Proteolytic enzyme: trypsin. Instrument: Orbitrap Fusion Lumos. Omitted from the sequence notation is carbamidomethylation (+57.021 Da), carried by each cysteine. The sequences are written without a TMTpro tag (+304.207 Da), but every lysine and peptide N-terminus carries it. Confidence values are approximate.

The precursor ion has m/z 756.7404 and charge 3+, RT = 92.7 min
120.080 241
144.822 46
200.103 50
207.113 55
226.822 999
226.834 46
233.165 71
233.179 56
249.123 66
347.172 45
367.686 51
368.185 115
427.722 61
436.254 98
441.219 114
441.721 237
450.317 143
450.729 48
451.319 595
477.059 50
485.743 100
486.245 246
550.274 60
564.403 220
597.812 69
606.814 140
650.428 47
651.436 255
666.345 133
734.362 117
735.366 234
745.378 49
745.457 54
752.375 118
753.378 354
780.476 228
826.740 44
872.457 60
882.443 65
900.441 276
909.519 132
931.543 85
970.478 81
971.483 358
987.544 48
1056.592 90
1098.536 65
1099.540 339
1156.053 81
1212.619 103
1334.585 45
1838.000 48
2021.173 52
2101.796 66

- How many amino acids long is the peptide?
  A total of 14 residues.

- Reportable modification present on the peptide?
  No, there is none to report.

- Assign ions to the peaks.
  y1 +K 451.319
y2 +L 564.403
y3 +S 651.436
y4 +E 780.476
y5 +E 909.519
y6 +F 1056.592
b1 +M 436.254
b3 +TE 666.345
b4 +S 753.378
b5 +F 900.441
b6 +A 971.483
b7 +Q 1099.540
b8 +L 1212.619
b4-H2O 735.366
b5-H2O 882.443
internal AQ 200.103
internal FAQ 347.172
imm(F) 120.080

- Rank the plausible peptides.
  MTESFAQLFEESLK
P(correct): 99%

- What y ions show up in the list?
  y1, y2, y3, y4, y5 and y6.